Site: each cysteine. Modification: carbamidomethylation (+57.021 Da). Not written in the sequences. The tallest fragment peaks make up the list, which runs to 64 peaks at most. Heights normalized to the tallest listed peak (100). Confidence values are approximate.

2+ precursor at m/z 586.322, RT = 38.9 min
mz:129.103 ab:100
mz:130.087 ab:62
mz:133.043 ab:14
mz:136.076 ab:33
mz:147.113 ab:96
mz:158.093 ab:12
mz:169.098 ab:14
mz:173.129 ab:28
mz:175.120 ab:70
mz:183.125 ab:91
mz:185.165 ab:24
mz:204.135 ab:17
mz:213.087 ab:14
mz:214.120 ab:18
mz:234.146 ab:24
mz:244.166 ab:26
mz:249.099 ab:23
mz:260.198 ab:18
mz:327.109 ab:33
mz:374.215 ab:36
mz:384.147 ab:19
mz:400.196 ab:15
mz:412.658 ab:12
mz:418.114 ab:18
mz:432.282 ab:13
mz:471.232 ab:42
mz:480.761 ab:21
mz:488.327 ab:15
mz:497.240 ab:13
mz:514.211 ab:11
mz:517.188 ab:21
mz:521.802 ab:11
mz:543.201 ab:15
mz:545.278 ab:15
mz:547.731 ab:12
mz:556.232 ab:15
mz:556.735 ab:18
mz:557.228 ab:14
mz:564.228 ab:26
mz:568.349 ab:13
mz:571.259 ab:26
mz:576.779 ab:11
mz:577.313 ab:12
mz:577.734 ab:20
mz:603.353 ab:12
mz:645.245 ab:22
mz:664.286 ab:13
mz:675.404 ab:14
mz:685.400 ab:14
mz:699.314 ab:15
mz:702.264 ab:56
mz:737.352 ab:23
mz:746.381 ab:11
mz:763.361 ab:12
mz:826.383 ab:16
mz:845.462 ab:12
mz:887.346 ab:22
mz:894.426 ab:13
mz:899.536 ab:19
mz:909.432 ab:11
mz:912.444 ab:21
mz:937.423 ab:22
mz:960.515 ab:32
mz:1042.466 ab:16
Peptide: [+26.0157]-EGGNLKDTAIK - favoured
Annotation: y1-H2O (129.103) | y1-NH3 (130.087) | y1 (147.113) | b2 (213.087) | y2 (260.198) | b4 (384.147) | y4 (432.282) | b5 (497.240) | p-H2O(2+) (577.313) | y6 (675.404) | b9-H2O (894.426) | b9 (912.444)

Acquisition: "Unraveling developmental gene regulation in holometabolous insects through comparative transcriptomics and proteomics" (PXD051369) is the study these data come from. Material from Bombyx mori was analysed. Digestion enzyme: trypsin. Recorded with HCD fragmentation (instrument: Orbitrap Exploris 480).